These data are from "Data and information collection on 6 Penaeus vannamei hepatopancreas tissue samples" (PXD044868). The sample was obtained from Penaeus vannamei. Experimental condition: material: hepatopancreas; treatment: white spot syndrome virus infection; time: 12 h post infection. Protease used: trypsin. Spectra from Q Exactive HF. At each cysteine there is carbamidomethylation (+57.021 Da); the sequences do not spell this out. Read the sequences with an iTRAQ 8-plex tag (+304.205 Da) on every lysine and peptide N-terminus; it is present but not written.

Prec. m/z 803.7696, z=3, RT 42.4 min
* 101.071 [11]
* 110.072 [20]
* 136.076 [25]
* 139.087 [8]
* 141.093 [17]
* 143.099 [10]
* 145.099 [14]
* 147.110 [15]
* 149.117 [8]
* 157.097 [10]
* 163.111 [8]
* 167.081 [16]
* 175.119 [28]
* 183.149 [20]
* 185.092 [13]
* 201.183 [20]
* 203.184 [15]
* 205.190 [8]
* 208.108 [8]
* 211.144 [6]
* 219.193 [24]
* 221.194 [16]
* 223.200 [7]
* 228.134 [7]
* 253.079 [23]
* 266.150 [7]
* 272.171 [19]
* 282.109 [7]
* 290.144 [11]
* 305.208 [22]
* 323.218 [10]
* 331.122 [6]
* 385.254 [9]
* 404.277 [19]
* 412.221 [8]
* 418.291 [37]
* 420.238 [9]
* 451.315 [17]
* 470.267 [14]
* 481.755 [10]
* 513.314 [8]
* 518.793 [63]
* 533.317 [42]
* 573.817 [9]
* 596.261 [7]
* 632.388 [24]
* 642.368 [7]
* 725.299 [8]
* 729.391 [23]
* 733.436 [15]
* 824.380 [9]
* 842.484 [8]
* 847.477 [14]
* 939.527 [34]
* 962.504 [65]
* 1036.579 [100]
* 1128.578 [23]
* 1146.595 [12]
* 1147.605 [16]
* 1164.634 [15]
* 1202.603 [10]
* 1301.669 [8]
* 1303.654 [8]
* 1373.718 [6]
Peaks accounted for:
101.071: immonium Q
157.097: internal PS-CO
167.081: internal PS-H2O
175.119: y1
183.149: internal PI-CO
185.092: internal PS
211.144: internal PI
228.134: internal VQ
272.171: y2
331.122: internal TND
385.254: y3
412.221: internal PSVQ
418.291: b1
470.267: y8^2
513.314: y4
518.793: y9^2
533.317: b2
573.817: y10-H2O^2
632.388: b3
642.368: y5
729.391: y6
733.436: b4
842.484: y7
847.477: b5
939.527: y8
962.504: b6
1036.579: y9
1128.578: b8-H2O
1146.595: b8
1147.605: y10-NH3
1164.634: y10
1373.718: b10
Suggested sequence: IDVTNDPSVQPPISEQIPR 99%
Modified residues: only the fixed ones | Mass error: +0.6 ppm | Matched intensity: 63% | Cleavages seen: 17 of 18 | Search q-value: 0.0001 | Source protein: Putative cadherin-23-like (C7M84_004532, A0A3R7QF57) | Residues: 333-351 | Organism: Penaeus vannamei | Measured neutral mass: 2408.287 Da | Residues the ladder does not order: P7-S8